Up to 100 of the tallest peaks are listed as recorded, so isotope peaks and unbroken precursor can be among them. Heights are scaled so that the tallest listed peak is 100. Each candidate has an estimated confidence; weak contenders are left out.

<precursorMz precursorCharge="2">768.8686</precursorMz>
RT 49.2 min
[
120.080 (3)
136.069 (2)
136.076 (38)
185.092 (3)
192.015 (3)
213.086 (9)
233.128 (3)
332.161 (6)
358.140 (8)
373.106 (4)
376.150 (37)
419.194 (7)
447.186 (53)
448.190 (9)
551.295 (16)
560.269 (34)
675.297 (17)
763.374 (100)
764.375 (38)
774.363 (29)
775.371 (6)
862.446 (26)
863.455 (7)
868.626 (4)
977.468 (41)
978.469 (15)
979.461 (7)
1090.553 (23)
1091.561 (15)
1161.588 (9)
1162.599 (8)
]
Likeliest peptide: DPYALDVPN(+0.98)TAFGR
Assignment confidence: 0.99
Monoisotopic mass: 1535.7256 Da
Precursor error: -1.9 ppm
Protein match: Melanoma inhibitory activity protein 2 (MIA2, Q96PC5)
Organism: Homo sapiens
Neutral mass: 1535.723 Da
Fragment assignments: 120.080 Imm-F, 136.076 Imm-Y, 185.092 a2, 213.086 b2, 332.161 internal PYA, 358.140 b3-H2O, 376.150 b3, 419.194 a4, 447.186 b4, 448.190 b4 isotope, 551.295 y5, 560.269 b5, 675.297 b6, 763.374 y7, 764.375 y7 isotope, 774.363 b7, 775.371 b7 isotope, 862.446 y8, 863.455 y8 isotope, 977.468 y9, 978.469 y9 isotope, 1090.553 y10, 1091.561 y10 isotope, 1161.588 y11, 1162.599 y11 isotope

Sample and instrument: The specimen is from Homo sapiens. Enzyme used for proteolysis: trypsin. Dissociation method: HCD.